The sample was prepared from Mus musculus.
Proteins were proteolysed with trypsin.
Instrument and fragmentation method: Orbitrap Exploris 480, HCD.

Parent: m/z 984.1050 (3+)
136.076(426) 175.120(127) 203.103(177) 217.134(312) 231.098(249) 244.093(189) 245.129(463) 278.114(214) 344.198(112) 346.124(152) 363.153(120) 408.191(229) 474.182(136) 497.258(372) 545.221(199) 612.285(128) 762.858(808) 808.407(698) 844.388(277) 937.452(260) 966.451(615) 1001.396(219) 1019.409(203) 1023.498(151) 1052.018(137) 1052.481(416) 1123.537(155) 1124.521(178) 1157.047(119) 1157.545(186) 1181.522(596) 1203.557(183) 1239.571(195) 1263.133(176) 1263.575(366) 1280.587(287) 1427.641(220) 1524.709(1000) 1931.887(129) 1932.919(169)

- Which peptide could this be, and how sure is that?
  - TEDQAC(+57.02)GGSLPFYPFVEDEPVDQGHR, probability 99%

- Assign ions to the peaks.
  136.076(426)[imm Y] 175.120(127)[y1] 203.103(177)[a2] 217.134(312)[internal PF-CO] 231.098(249)[b2] 244.093(189)[internal DQ] 245.129(463)[internal PF] 278.114(214)[?] 344.198(112)[internal PFV] 346.124(152)[b3] 363.153(120)[?] 408.191(229)[internal PFY] 474.182(136)[b4] 497.258(372)[y4] 545.221(199)[b5] 612.285(128)[y5] 762.858(808)[y13 2+] 808.407(698)[y7] 844.388(277)[y14 2+] 937.452(260)[y8] 966.451(615)[y16 2+] 1001.396(219)[b10-H2O] 1019.409(203)[b10] 1023.498(151)[?] 1052.018(137)[?] 1052.481(416)[y9] 1123.537(155)[y20 2+] 1124.521(178)[?] 1157.047(119)[?] 1157.545(186)[?] 1181.522(596)[y10] 1203.557(183)[y21 2+] 1239.571(195)[?] 1263.133(176)[?] 1263.575(366)[y11-NH3] 1280.587(287)[y11] 1427.641(220)[y12] 1524.709(1000)[y13] 1931.887(129)[y16] 1932.919(169)[?]